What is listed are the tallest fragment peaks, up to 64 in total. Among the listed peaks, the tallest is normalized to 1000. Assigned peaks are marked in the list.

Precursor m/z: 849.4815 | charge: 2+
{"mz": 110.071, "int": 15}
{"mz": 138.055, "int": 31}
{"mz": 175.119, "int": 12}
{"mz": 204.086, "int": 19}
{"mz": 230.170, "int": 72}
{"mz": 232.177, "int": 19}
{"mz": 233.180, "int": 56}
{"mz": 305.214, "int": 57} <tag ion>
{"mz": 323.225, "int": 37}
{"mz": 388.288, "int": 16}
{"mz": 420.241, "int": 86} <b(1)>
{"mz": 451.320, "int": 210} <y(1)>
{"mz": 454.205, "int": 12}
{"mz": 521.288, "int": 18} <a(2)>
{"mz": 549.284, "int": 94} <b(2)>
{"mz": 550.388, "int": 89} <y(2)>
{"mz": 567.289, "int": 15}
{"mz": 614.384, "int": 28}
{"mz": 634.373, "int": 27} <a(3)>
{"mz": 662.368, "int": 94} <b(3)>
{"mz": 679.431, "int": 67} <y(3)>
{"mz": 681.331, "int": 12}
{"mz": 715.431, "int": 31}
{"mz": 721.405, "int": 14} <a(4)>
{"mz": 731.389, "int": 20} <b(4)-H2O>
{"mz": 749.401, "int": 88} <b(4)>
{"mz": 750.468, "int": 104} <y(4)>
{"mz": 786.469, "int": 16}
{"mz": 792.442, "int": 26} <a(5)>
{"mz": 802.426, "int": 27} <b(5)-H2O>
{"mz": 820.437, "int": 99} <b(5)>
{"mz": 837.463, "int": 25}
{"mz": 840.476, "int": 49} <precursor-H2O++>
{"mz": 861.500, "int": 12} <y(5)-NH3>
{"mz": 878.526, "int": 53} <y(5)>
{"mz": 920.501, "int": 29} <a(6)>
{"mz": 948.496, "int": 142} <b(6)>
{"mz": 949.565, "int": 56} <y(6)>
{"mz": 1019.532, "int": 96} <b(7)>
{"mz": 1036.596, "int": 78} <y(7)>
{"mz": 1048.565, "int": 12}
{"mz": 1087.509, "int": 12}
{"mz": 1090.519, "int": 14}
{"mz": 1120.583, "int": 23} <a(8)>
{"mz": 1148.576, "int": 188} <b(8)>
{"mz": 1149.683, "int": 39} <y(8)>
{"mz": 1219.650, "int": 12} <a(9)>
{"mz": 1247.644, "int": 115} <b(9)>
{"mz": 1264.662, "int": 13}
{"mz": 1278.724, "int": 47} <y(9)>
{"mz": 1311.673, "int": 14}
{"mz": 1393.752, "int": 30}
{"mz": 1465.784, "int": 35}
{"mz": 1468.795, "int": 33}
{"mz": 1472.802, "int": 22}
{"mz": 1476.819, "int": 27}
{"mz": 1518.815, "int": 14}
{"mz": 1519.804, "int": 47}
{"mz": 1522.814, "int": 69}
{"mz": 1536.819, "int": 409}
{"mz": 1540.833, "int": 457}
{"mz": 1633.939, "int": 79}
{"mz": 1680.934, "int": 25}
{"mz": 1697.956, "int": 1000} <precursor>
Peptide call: [TMTpro]-DELSAQAEVK[TMTpro]
Assignment confidence: secure, 99%
Runners-up: none in contention
PTMs: a TMTpro tag on the N-terminus and a TMTpro tag on K10
Elemental formula: C61[13C]14H126N14[15N]4O25
Bonds covered: 9 of 9
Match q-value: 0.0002
Protein: Spectrin beta chain, non-erythrocytic 2 (Sptbn2, Q9QWN8)
Protein positions: 1619-1628
Order not shown by the fragments: none

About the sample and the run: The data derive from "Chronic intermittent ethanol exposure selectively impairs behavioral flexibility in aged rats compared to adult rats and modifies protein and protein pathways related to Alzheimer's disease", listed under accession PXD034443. Source species: Rattus norvegicus. Sample conditions: material: hippocampus; time: aged (70 weeks old at start); tmt mix: ethanol gavage and water gavage rats; fraction: 14. Digestion: trypsin. Mass spectrometer used: Q Exactive HF.